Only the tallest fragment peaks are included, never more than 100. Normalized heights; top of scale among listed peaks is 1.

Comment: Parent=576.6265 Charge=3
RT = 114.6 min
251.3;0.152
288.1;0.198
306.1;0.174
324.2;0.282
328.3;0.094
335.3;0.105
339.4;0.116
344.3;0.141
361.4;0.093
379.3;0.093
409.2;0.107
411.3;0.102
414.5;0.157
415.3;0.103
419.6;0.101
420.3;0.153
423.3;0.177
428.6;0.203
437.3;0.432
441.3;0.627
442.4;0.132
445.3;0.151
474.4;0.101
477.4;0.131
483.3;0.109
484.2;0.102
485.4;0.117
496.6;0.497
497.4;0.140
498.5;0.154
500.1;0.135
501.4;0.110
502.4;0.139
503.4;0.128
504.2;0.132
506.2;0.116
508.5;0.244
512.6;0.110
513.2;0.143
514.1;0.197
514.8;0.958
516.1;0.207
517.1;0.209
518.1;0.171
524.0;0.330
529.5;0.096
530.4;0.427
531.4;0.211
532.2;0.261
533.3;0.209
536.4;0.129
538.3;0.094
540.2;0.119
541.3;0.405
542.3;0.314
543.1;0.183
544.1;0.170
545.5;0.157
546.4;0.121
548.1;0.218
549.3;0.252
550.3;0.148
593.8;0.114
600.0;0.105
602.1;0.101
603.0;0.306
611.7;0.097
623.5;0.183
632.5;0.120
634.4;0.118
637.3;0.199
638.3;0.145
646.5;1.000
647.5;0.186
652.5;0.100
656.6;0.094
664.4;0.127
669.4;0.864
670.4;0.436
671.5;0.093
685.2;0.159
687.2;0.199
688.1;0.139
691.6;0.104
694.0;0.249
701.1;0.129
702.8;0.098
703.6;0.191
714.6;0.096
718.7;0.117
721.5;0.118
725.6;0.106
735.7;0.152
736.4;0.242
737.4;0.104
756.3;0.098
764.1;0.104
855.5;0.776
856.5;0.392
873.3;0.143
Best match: GEHLSPDHWLDLFR[Label:13C(6)] (confidence 99%)
Mods: a heavy SILAC label on R14
Formula: C73[13C]6H112N22O22
Intensity explained: 40%
Bond coverage: 9 of 13
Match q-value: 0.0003
Taxon: Homo sapiens
Observed mass: 1726.858 Da
Order not fixed by the main ion series: G1-E2, P6-D7, L10-D11, F13-R14
Explained peaks:
b(3)-H2O	306.1
b(3)	324.2
y(2)	328.3
y(3)-H2O	423.3
b(4) or b(8)++	437.3
y(3)	441.3
y(3) iso1	442.4
y(7)++	496.6
y(12)+++	514.8
b(9)++	530.4
y(9)++	603.0
y(10)++	646.5
y(5)	669.4
y(5) iso1	670.4
b(12)++	701.1
b(7)	736.4
b(7) iso1	737.4
y(6)	855.5
y(6) iso1	856.5

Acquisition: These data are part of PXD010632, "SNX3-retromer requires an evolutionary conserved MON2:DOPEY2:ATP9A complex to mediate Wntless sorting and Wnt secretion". The sample comes from Homo sapiens. Sample details: strain: RPE-1; material: cell lysate; extract: GFP nanotrap immunoprecipitation; silac channels: GFP (light), GFP-SNX3 (medium), GFP-SNX12 (heavy). Proteolysis: trypsin. The mass spectrometer used was LTQ Orbitrap Velos, with CID as the fragmentation method. Fragment m/z values are accurate only to about 0.5.